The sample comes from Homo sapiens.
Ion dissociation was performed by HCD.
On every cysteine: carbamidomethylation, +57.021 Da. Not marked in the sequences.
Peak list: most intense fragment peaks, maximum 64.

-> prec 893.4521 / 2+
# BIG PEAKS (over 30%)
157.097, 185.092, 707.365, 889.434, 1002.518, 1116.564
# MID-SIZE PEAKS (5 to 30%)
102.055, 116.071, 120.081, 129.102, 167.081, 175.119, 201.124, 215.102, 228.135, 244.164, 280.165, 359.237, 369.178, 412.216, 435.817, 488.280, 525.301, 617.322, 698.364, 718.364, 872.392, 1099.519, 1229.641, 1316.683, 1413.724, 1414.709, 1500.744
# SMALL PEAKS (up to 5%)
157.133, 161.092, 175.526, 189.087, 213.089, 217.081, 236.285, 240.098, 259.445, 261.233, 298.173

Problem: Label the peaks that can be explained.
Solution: y1 at 175.12, y3 at 359.24, y4 at 488.28, y5 at 617.32, y6 at 718.36, y8 at 889.43, y9 at 1002.52, y10 at 1116.56, y11 at 1229.64, y12 at 1316.68, y13 at 1413.72, y13^2 at 707.37, y14 at 1500.74, b2 at 189.09, y10-NH3 at 1099.52, y13-H2O^2 at 698.36, a2 at 161.09, internal PS-CO at 157.10, internal PS-H2O at 167.08, internal PS at 185.09, internal SL at 201.12, internal LN at 228.14, internal PSL-H2O at 280.17, internal PSL at 298.17, internal PSPS at 369.18, internal PSLN at 412.22, internal PSLNL at 525.30, imm. E at 102.06

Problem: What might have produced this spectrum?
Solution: STPSPSLNLGNTEEAIR
P(correct): 0.99
Next best: -